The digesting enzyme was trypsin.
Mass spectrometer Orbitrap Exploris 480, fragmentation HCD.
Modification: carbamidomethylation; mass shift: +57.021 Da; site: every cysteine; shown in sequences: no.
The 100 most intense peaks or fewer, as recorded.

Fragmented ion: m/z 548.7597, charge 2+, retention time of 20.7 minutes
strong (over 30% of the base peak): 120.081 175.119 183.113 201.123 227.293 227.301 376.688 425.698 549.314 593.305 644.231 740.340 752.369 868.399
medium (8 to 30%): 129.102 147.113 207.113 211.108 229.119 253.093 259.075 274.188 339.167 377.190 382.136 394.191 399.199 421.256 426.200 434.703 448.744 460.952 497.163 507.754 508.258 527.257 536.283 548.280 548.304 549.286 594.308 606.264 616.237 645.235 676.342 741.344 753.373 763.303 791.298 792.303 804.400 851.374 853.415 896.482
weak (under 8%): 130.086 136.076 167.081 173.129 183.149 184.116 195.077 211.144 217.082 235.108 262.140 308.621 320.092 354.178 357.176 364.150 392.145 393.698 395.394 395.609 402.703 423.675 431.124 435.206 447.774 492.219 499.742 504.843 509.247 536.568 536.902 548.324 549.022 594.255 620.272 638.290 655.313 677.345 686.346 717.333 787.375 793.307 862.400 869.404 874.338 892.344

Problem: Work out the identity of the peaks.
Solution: y1 (175.12), y2 (274.19), y3 (421.26), y4 (536.28), y5 (593.31), y6 (740.34), y7 (868.40), y7++ (434.70), b2 (229.12), b3 (357.18), y6-CH4SO (676.34), y7-CH4SO (804.40), y7-NH3 (851.37), y7-CH4SO++ (402.70), y7-H2O++ (425.70), b2-H2O (211.11), b3-H2O (339.17), a2 (201.12), M(ox)GD internal (320.09), imm(F) (120.08), y7-H2O++ M+1 (426.20), y7++ M+1 (435.21), y5 M+1 (594.31), y6-CH4SO M+1 (677.35), y6 M+1 (741.34), y7 M+1 (869.40)

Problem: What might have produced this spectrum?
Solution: EVQM(ox)GDFVR
Probability: 99%
Alternative assignments: none

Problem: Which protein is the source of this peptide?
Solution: Peptidyl-prolyl cis-trans isomerase FKBP10 (FKBP10, Q96AY3), residues 58 to 66.

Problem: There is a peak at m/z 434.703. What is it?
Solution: m/z 434.703 is assigned as y7++, that is, the last 7 residues (QMGDFVR), charge 2+.

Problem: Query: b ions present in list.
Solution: b2 and b3.

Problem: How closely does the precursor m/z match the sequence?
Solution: Since the calculated m/z is 548.7582, the error works out to +2.7 ppm.